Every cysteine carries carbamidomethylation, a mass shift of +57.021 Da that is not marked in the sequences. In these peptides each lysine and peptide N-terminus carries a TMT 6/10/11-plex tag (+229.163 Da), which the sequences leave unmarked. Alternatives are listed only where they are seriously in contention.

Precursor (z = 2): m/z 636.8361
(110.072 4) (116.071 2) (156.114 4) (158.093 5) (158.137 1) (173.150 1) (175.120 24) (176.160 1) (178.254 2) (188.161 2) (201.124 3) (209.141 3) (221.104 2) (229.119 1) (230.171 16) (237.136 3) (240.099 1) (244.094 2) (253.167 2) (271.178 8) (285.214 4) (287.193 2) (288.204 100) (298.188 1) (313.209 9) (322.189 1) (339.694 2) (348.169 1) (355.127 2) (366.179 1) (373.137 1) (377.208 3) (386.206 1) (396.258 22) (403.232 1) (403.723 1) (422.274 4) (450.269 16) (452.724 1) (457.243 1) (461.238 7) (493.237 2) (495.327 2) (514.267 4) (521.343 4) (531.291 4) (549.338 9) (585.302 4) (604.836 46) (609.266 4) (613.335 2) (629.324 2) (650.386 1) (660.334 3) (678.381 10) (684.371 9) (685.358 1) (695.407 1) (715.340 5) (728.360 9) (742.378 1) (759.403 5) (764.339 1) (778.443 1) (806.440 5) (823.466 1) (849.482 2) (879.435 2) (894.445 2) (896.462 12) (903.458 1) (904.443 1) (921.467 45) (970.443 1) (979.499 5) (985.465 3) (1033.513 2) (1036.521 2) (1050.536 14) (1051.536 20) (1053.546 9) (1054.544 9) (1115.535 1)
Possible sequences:
  M(+15.99)HVEQDIR, 99%
Elemental formula: C50[13C]4H90N15[15N]O17S; Theoretical neutral mass: 1271.6495 Da; Precursor error: +6.4 ppm; Share of listed intensity explained: 63%; Cleavages seen: 7 of 7; Taxon: Desulfitobacterium hafniense; Residues the ladder does not order: none
Identified fragments: 288.204 [y2] | 604.836 [prec-CH4SO^2+] | 921.467 [b6-CH4SO] | 175.120 [y1] | 230.171 [whole tag] | 450.269 [b2-CH4SO] | 896.462 [y7] | 678.381 [b4-CH4SO] | 549.338 [b3-CH4SO] | 271.178 [y2-NH3] | 806.440 [b5-CH4SO] | 158.093 [y1-NH3] | 759.403 [y6] | 531.291 [y4] | 110.072 [immonium H] | 514.267 [b2] | 985.465 [b6] | 660.334 [y5] | 377.208 [b1] | 355.127 [int. EQD-H2O] | 493.237 [b6^2+] | 879.435 [y7-NH3] | 613.335 [b3] | 403.232 [y3] | 742.378 [b4] | 386.206 [y3-NH3] | 373.137 [int. EQD] | 366.179 [int. HVE] | 348.169 [int. HVE-H2O]

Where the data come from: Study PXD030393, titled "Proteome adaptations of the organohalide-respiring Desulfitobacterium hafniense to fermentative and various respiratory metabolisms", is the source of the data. Source organism: Desulfitobacterium hafniense DCB-2. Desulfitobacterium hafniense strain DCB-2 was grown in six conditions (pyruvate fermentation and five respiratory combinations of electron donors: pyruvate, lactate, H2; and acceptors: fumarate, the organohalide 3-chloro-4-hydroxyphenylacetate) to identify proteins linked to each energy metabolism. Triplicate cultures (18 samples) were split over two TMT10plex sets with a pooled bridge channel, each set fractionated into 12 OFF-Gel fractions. The digest was prepared with trypsin. Instrument: Orbitrap Fusion Lumos (fragmentation by HCD).